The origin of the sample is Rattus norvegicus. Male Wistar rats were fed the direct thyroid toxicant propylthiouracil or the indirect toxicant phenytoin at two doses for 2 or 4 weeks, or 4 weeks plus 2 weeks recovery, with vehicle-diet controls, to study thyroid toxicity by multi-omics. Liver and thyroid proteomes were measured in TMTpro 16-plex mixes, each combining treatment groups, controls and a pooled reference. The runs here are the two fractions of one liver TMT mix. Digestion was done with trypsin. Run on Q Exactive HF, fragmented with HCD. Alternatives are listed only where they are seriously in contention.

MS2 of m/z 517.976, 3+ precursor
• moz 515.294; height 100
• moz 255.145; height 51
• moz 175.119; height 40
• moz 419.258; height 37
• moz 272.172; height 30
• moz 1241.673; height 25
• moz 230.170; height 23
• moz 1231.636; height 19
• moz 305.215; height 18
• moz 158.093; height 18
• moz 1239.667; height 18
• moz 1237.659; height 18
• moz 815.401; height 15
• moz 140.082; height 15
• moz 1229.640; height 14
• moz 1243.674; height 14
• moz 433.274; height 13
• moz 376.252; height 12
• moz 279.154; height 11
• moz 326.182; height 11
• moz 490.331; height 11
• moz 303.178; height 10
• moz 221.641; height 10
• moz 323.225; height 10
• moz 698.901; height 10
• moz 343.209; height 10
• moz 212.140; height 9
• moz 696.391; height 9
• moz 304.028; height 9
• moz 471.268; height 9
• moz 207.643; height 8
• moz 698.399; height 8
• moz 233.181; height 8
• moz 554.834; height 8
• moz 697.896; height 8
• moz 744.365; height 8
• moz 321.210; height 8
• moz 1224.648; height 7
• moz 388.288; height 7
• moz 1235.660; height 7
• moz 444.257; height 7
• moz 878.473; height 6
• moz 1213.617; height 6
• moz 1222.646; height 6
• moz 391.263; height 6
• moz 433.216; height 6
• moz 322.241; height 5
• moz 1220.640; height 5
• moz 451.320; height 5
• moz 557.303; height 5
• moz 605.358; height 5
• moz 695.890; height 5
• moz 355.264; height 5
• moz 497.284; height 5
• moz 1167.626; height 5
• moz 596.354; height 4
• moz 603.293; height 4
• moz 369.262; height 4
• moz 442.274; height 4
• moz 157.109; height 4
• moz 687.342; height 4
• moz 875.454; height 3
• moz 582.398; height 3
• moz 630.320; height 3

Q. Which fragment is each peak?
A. {"y1": 175.12, "y2": 272.17, "y3": 343.21, "y4": 444.26, "y5": 515.29, "y6": 630.32, "y7": 687.34, "y8": 744.37, "y9": 815.40, "b1 2+": 369.26, "b6 2+": 554.83, "b7 2+": 605.36, "y1-H2O": 157.11, "y1-NH3": 158.09, "y2-NH3": 255.15, "y3-NH3": 326.18, "y5-H2O": 497.28, "b7-H2O 2+": 596.35, "cleaved tag": 305.22}

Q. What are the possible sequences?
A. [TMTpro]-K[TMTpro]AGGDATAPR
Confidence: 0.99
Close rivals: -